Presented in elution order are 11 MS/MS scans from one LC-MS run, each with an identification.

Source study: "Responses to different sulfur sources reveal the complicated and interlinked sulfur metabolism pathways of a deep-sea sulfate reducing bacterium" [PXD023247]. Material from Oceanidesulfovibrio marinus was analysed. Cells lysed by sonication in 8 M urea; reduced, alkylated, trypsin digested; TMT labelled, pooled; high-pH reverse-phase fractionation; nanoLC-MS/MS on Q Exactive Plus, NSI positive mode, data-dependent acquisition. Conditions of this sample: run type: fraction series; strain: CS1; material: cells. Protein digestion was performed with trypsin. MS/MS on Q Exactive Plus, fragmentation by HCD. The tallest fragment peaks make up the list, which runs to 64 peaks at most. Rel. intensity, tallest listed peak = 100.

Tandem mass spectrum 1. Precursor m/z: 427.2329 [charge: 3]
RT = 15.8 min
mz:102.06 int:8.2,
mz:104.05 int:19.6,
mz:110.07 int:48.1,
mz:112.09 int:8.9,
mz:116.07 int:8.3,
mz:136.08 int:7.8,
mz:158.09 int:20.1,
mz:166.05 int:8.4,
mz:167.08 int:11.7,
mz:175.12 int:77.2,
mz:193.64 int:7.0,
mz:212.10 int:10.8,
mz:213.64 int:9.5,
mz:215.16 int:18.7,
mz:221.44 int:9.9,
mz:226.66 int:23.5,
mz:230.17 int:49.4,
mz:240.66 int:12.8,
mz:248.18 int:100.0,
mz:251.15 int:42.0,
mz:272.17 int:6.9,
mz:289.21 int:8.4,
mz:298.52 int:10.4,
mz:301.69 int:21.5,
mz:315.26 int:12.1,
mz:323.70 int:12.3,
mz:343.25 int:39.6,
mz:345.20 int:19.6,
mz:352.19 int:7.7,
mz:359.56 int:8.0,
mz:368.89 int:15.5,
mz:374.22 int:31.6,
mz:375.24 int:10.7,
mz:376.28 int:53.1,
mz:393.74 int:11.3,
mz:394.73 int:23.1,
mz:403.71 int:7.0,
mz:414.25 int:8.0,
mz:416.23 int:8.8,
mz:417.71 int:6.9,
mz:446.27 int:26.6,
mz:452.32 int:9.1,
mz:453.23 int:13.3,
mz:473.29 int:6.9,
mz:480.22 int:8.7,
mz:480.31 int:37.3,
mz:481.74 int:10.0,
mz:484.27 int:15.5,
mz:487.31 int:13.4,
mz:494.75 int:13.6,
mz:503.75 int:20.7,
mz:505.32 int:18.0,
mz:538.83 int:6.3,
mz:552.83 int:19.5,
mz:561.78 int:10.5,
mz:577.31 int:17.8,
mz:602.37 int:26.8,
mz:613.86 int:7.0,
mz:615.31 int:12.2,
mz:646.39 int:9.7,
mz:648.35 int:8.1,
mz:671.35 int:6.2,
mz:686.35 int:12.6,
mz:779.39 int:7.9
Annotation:
Imm-M 104.05
Imm-R-NH3 112.09
y1-NH3 158.09
y1 175.12
b1^2 193.64
cleaved tag 230.17
b2^2 251.15
b4^2 352.19
y3 375.24
b5^2 417.71
y4 446.27
b6^2 453.23
b2-NH3 484.27
b7-H2O^2 494.75
b7^2 503.75
y5 577.31
b3-NH3 615.31
y6 648.35
b4-NH3 686.35
y7 779.39
Match: (tmt)-RDMAMATVR (near certain)
Mods: a TMT 6/10/11-plex tag on the N-terminus
Cleavages seen: 8 of 8
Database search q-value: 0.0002
Neutral mass: 1278.677 Da
Order taken from the database: none

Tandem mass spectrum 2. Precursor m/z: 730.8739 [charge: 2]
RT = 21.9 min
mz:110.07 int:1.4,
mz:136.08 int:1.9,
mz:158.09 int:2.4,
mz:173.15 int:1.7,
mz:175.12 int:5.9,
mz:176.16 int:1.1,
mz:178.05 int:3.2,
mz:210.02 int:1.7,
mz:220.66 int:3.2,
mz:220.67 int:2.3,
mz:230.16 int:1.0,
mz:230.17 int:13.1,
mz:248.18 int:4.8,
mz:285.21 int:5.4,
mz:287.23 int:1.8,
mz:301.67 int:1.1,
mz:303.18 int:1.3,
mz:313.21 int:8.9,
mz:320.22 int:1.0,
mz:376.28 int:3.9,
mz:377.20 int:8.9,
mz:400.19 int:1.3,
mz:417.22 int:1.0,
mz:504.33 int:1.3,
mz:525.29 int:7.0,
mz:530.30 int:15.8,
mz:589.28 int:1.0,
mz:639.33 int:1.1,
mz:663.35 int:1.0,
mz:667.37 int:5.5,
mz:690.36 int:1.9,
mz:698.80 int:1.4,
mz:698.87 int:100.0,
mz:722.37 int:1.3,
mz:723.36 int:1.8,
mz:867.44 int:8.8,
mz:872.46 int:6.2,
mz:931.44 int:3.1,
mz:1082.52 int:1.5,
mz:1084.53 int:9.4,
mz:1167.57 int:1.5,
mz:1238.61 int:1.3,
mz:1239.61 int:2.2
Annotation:
y1-NH3 158.09
y1 175.12
cleaved tag 230.17
y3 303.18
b1 377.20
y4-NH3 400.19
y4 417.22
b3-CH4SO 525.29
y5 530.30
b3 589.28
b4-CH4SO 639.33
p-CH4SO^2 698.87
b6-CH4SO 867.44
y8 872.46
b6 931.44
y10 1084.53
Match: (tmt)-M(ox)PDNIDINAGR (near certain)
Mods: a TMT 6/10/11-plex tag on the N-terminus and oxidation on M1
Cleavages seen: 6 of 10
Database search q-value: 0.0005
Neutral mass: 1459.733 Da
Order taken from the database: P2-D3, N4-D6, A9-G10

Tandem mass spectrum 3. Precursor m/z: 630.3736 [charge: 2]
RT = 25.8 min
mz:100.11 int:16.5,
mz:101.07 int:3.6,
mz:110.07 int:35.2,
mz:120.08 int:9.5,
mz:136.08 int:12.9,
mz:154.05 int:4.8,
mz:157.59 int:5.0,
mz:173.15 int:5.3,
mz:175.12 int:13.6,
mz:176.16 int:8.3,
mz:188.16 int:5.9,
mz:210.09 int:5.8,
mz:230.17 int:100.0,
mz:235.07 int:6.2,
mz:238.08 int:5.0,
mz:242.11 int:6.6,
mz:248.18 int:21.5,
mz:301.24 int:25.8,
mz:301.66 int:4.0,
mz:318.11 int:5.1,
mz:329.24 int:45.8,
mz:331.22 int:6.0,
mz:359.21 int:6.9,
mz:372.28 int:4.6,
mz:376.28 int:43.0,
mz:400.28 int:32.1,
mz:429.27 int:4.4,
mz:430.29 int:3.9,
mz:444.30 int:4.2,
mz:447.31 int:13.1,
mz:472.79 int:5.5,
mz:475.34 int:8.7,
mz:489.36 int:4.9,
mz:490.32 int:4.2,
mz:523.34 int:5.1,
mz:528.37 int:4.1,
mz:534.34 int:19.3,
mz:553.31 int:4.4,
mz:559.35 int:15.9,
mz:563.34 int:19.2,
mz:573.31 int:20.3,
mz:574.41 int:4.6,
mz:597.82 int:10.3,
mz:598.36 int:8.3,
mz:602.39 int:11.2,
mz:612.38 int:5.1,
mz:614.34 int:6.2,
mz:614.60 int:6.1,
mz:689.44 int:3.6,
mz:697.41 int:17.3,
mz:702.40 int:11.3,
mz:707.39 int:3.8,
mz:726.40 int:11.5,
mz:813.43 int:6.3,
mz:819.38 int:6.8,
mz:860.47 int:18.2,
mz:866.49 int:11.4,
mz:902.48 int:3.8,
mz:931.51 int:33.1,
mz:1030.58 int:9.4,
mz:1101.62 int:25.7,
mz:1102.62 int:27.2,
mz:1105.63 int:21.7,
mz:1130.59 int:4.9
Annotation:
Imm-Y 136.08
cleaved tag 230.17
a1 301.24
b1 329.24
a2 372.28
y1 376.28
b2 400.28
y2-NH3 430.29
y2 447.31
y3 534.34
b3 563.34
y4 697.41
b4 726.40
b5 813.43
y5 860.47
y6 931.51
Match: (tmt)-VAYYSAK(tmt) (near certain)
Mods: a TMT 6/10/11-plex tag on the N-terminus and a TMT 6/10/11-plex tag on K7
Cleavages seen: 6 of 6
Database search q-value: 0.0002
Protein: Menaquinol oxidoreductase (DQK91_17335, A0A6P1ZDW8)
Residues: 119-125
Neutral mass: 1258.733 Da
Order taken from the database: none

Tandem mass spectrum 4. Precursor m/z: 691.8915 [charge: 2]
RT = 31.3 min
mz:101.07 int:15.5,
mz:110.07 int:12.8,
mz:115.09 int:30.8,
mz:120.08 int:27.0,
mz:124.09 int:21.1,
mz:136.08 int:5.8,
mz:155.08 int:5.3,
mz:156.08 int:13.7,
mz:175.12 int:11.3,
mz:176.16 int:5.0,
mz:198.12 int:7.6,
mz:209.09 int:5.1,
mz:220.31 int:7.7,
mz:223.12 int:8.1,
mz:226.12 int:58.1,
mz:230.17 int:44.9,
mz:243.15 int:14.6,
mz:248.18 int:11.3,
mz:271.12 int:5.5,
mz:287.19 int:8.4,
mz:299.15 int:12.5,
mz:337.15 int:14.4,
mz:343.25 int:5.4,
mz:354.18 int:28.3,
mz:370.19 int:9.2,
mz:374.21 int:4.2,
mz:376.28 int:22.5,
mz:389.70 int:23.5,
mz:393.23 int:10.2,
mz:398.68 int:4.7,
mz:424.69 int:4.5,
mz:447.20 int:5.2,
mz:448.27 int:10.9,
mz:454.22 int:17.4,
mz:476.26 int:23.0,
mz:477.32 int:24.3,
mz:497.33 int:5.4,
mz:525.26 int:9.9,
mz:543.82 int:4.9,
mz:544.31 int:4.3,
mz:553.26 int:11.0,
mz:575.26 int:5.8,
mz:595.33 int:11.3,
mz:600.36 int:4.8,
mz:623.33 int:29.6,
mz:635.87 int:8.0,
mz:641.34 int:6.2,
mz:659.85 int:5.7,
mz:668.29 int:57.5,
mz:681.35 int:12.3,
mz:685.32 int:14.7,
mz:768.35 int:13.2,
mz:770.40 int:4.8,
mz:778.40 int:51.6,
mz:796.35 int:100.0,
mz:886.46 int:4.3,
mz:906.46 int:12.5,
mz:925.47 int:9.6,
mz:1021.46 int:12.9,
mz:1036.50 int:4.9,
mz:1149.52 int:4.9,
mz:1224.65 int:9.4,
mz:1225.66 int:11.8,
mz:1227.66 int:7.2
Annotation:
Imm-Y 136.08
cleaved tag 230.17
b1 287.19
y1 376.28
y2 477.32
b3 497.33
y5 886.46
b6 906.46
Match: (tmt)-GPIYMDTK(tmt) (very likely)
Mods: a TMT 6/10/11-plex tag on the N-terminus and a TMT 6/10/11-plex tag on K8
Cleavages seen: 4 of 7
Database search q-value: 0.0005
Protein: Adenylyl-sulfate reductase subunit alpha (DQK91_00230, A0A6P1ZPA3)
Residues: 349-356
Neutral mass: 1381.768 Da
Order taken from the database: P2-I3, Y4-D6

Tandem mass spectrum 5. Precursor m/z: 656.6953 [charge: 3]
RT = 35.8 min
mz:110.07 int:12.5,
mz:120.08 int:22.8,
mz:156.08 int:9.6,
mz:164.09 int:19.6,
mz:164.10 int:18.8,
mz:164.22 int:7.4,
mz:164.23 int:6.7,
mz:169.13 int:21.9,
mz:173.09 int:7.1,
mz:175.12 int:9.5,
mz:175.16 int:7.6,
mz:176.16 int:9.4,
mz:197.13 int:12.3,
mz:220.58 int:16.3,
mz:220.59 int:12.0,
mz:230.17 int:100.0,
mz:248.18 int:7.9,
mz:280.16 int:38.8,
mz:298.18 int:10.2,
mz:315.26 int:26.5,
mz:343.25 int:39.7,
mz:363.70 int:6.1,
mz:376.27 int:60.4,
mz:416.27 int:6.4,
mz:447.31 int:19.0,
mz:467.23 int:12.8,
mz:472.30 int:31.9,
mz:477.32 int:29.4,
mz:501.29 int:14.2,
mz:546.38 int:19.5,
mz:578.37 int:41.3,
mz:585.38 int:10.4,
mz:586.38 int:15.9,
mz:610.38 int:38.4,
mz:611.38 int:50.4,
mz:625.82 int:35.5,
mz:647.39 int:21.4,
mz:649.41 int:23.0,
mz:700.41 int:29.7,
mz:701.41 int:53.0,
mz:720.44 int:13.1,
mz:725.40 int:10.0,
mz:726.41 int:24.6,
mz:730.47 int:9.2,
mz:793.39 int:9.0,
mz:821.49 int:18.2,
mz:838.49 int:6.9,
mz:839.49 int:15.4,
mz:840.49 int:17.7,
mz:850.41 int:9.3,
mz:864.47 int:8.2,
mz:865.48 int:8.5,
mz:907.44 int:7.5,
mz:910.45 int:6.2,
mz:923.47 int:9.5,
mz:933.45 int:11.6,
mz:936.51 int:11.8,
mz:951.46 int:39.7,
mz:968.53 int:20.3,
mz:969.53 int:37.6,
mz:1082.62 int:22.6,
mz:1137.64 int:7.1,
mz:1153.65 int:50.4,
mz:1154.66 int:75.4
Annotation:
Imm-F 120.08
cleaved tag 230.17
int(TPV-H2O) 280.16
int(TPV) 298.18
y1 376.27
b2 416.27
y2 477.32
y3 578.37
y4 649.41
y5 720.44
b5 793.39
y6 821.49
b6 850.41
a7 923.47
b7-H2O 933.45
b7 951.46
Match: (tmt)-SVFDDGTPVTAATTK(tmt) (near certain)
Mods: a TMT 6/10/11-plex tag on the N-terminus and a TMT 6/10/11-plex tag on K15
Cleavages seen: 10 of 14
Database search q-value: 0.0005
Neutral mass: 1967.064 Da
Order taken from the database: S1-V2, F3-D5, P8-V9
Probable second peptide in the scan: (tmt)-IEIDYAK(tmt)/2 at m/z 655.39, with y2 447.31, b2 472.30, b3 585.38, y3 610.38, b4 700.41, y4 725.40, y5 838.49

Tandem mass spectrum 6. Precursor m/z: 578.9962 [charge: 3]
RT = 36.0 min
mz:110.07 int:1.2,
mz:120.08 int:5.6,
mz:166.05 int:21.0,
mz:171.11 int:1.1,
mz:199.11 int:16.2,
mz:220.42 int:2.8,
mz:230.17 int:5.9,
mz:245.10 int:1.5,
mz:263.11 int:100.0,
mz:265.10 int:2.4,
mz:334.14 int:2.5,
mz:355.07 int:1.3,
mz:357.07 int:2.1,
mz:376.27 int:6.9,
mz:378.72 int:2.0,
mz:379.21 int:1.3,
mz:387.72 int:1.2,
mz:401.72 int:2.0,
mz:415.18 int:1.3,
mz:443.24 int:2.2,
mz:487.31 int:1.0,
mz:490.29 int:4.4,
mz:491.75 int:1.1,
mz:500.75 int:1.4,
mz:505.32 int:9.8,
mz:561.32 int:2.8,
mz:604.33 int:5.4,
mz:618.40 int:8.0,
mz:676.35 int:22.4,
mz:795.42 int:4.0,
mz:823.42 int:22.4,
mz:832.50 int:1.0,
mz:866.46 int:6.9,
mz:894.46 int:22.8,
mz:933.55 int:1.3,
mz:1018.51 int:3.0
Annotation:
cleaved tag 230.17
y1 376.27
y2-H2O 487.31
b2 490.29
y2 505.32
b3 604.33
y3 618.40
y5 832.50
y6 933.55
b7 1018.51
Match: (tmt)-IM(ox)NPTTDVLEK(tmt) (very likely)
Mods: a TMT 6/10/11-plex tag on the N-terminus, oxidation on M2 and a TMT 6/10/11-plex tag on K11
Cleavages seen: 8 of 10
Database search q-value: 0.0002
Neutral mass: 1733.967 Da
Order taken from the database: I1-M2, P4-T5

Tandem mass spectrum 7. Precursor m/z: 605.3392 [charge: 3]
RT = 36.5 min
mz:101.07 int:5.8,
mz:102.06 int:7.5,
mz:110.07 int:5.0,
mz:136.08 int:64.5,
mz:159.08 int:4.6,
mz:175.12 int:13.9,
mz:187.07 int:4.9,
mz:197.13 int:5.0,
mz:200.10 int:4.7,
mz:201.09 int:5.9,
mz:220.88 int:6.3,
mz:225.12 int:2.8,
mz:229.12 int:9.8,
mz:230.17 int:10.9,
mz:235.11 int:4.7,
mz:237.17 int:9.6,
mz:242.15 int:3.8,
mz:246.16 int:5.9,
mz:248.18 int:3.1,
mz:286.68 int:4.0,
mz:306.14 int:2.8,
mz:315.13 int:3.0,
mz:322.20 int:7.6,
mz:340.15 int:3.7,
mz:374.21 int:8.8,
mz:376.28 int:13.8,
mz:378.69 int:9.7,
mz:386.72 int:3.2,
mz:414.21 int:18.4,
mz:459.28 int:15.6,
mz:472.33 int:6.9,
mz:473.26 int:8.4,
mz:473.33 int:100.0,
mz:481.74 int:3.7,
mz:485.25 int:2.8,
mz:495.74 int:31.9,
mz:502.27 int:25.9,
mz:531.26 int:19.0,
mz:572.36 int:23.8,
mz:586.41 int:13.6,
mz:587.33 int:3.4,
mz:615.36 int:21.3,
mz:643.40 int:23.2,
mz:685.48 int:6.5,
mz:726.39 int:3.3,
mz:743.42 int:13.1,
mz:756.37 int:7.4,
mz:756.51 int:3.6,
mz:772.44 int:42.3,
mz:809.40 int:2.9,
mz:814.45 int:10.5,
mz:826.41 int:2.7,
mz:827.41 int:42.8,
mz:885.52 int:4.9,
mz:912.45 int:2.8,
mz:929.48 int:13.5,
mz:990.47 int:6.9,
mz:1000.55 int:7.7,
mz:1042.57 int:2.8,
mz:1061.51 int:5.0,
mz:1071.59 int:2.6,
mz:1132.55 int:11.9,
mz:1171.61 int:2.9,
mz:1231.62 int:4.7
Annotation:
Imm-Q 101.07
Imm-E 102.06
y1 175.12
cleaved tag 230.17
y2 246.16
int(DAQ) 315.13
y3 374.21
b2 459.28
y4-NH3 485.25
y4 502.27
b3 572.36
y5 615.36
b4 643.40
y6-NH3 726.39
y6 743.42
b5 772.44
y7 814.45
b6 885.52
y8-NH3 912.45
y8 929.48
b7 1000.55
y9 1042.57
b8 1071.59
y10 1171.61
Match: (tmt)-TQLAEIDAQIQQAR (near certain)
Mods: a TMT 6/10/11-plex tag on the N-terminus
Cleavages seen: 12 of 13
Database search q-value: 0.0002
Protein: HlyD family efflux transporter periplasmic adaptor subunit (DQK91_13225, A0A6P1ZES9)
Residues: 166-179
Neutral mass: 1812.996 Da
Order taken from the database: T1-Q2

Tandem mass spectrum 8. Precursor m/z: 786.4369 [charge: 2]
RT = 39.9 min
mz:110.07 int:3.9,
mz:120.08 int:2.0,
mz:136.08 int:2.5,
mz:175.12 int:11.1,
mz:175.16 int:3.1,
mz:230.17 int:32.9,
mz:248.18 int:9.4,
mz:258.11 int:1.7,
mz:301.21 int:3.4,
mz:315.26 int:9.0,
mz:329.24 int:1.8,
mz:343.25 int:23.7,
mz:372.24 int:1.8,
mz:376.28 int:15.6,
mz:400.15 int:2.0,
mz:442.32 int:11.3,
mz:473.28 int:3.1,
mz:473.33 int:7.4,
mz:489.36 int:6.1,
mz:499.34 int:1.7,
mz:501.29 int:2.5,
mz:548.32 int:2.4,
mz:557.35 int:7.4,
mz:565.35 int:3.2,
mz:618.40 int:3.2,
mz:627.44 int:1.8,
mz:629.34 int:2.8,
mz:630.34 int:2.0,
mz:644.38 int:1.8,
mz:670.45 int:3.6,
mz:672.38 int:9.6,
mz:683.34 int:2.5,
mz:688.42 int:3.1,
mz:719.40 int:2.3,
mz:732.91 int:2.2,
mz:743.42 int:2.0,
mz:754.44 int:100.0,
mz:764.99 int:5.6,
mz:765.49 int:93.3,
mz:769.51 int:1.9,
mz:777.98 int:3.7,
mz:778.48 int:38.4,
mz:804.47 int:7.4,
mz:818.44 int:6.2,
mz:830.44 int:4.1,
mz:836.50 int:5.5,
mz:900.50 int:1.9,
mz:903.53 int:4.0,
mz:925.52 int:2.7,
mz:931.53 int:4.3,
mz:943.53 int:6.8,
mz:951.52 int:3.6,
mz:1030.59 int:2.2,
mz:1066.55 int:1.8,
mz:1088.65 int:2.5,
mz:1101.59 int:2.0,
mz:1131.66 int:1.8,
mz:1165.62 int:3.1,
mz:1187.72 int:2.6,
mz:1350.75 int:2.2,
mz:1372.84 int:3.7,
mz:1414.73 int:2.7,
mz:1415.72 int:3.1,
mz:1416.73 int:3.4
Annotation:
y1 175.12
cleaved tag 230.17
a1 315.26
b1 343.25
b2 442.32
b3 557.35
y5-CH4SO 565.35
y5 629.34
a4 644.38
b4 672.38
b5 743.42
p-CH4SO^2 754.44
b6 830.44
y8-CH4SO 836.50
y8 900.50
b7-H2O 925.52
b7 943.53
y9-CH4SO 951.52
y10-CH4SO 1066.55
y11-CH4SO 1165.62
Match: (tmt)-IVDDASLPPLM(ox)R (near certain)
Mods: a TMT 6/10/11-plex tag on the N-terminus and oxidation on M11
Cleavages seen: 8 of 11
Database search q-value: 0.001
Protein: Leucine-binding protein domain-containing protein (DQK91_20595, A0A6P1ZBK3)
Residues: 145-156
Neutral mass: 1570.859 Da
Order taken from the database: P8-M11

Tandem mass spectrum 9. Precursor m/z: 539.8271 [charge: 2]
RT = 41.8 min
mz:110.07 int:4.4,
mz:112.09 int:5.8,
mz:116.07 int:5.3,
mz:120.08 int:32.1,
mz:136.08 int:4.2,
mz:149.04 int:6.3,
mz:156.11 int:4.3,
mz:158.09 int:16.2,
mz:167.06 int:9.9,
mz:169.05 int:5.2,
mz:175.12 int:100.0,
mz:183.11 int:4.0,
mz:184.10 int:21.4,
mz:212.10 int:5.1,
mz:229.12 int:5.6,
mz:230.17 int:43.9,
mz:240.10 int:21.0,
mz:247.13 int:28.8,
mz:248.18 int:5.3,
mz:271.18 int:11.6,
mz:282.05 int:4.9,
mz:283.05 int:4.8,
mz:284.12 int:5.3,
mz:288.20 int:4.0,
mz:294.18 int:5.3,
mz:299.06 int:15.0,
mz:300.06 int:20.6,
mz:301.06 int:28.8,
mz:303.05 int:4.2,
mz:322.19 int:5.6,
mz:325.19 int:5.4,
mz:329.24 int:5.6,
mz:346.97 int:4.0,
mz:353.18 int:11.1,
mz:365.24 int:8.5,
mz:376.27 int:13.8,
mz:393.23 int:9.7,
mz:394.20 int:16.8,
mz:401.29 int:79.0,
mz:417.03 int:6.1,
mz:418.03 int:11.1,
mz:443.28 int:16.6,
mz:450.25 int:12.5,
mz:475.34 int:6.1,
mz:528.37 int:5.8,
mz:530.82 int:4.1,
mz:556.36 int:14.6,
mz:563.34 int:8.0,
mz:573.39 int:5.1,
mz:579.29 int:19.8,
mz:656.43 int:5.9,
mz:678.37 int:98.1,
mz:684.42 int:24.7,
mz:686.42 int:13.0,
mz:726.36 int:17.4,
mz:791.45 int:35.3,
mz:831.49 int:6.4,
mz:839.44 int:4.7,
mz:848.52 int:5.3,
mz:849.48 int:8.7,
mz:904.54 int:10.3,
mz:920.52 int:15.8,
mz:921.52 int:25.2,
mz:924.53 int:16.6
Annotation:
Imm-R-NH3 112.09
Imm-Y 136.08
y1-NH3 158.09
y1 175.12
int(LD) 229.12
cleaved tag 230.17
y2-NH3 271.18
y2 288.20
a1 365.24
b1 393.23
y3 401.29
p-H2O^2 530.82
b3 563.34
b4 678.37
y6 686.42
b5 791.45
b6 904.54
Match: (tmt)-YGLDLLR (near certain)
Mods: a TMT 6/10/11-plex tag on the N-terminus
Cleavages seen: 5 of 6
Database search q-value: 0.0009
Protein: Xylulose kinase (xylB, A0ABX6NFZ9)
Residues: 383-389
Neutral mass: 1077.640 Da
Order taken from the database: G2-L3

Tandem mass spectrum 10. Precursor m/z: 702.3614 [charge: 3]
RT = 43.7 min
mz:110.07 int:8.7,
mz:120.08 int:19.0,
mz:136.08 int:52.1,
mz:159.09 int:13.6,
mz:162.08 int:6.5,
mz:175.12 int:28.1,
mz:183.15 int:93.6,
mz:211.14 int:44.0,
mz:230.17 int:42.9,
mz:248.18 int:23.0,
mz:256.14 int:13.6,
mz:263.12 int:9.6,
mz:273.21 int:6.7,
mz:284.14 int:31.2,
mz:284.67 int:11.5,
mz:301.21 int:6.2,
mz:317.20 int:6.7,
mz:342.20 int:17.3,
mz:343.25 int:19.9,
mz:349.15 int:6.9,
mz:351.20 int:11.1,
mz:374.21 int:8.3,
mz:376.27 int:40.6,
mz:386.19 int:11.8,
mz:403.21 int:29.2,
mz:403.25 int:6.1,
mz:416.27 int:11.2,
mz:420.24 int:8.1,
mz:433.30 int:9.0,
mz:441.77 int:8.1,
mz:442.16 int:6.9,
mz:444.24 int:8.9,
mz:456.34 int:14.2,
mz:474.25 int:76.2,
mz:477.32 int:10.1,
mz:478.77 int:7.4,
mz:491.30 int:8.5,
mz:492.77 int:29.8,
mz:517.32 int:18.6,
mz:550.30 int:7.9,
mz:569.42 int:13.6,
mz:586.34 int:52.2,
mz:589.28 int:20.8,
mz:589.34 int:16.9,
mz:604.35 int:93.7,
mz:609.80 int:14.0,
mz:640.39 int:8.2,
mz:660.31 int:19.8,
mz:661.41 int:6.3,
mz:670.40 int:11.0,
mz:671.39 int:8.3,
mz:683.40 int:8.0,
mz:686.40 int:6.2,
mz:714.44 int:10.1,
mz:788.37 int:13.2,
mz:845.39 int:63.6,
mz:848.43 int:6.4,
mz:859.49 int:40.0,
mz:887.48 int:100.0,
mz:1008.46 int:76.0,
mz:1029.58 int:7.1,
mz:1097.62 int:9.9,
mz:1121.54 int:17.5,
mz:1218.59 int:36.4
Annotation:
Imm-Y 136.08
Imm-W 159.09
y1 175.12
int(PI-CO) 183.15
int(PI) 211.14
cleaved tag 230.17
int(PW-CO) 256.14
int(PW) 284.14
b1 317.20
int(YGQ) 349.15
int(PIY) 374.21
y3-NH3 386.19
y3 403.21
b2 416.27
y4 474.25
b3 517.32
b4-H2O 586.34
y5 589.28
b4 604.35
y11^2 609.80
y6 660.31
b5-H2O 683.40
y7 788.37
y8 845.39
a6 859.49
b6 887.48
y9 1008.46
b8 1097.62
y10 1121.54
y11 1218.59
Match: (tmt)-SVTSPWPIYGQADAPMR (near certain)
Mods: a TMT 6/10/11-plex tag on the N-terminus
Cleavages seen: 14 of 16
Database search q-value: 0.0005
Neutral mass: 2104.062 Da
Order taken from the database: P5-W6, P15-M16

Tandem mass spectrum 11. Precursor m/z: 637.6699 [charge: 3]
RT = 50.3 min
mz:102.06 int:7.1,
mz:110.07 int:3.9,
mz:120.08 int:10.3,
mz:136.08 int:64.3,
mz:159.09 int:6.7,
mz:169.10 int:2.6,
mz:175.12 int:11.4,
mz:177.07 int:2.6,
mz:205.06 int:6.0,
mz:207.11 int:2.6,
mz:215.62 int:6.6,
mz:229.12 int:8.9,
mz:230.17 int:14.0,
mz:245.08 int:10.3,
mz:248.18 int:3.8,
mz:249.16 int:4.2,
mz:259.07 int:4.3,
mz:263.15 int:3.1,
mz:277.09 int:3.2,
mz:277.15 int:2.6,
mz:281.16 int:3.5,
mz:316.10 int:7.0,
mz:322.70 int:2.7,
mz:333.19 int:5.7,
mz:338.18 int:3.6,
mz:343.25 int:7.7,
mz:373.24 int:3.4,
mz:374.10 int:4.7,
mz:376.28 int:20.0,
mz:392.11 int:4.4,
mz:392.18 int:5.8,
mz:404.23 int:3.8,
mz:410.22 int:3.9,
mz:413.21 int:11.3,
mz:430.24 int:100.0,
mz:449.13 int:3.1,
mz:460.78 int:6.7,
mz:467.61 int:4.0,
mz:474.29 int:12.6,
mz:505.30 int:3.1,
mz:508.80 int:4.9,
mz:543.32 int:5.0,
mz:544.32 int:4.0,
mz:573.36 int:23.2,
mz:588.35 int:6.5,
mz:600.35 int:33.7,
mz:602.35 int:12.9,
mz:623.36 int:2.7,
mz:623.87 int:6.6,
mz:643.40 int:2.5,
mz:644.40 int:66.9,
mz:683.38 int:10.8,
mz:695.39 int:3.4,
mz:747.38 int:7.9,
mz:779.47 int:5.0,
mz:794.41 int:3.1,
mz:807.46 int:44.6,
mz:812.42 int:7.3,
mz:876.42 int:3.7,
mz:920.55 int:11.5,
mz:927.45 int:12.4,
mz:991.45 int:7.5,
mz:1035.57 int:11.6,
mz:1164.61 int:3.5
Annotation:
Imm-E 102.06
Imm-Y 136.08
y1 175.12
int(M(ox)G-CO) 177.07
int(M(ox)G) 205.06
y4-NH3^2 207.11
y4^2 215.62
int(LD) 229.12
cleaved tag 230.17
int(DE) 245.08
int(YL-CO) 249.16
int(EM(ox)-H2O) 259.07
int(EM(ox)) 277.09
int(YL) 277.15
y3 333.19
b1 343.25
int(DEM(ox)-H2O) 374.10
int(DEM(ox)) 392.11
int(YLD) 392.18
y4-NH3 413.21
y4 430.24
int(DEM(ox)G) 449.13
b2 474.29
y5 543.32
b3 573.36
y6 600.35
b4 644.40
y7-CH4SO 683.38
y7 747.38
a5 779.47
b5 807.46
y8-CH4SO 812.42
y8 876.42
b6 920.55
y9-CH4SO 927.45
y9 991.45
b7 1035.57
b8 1164.61
Match: (tmt)-LMVAYLDEM(ox)GLPGTR (near certain)
Mods: a TMT 6/10/11-plex tag on the N-terminus and oxidation on M9
Cleavages seen: 13 of 14
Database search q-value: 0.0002
Protein: Hydantoinase/oxoprolinase family protein (DQK91_07340, A0A6P1ZMB1)
Residues: 500-514
Neutral mass: 1909.988 Da
Order taken from the database: G13-T14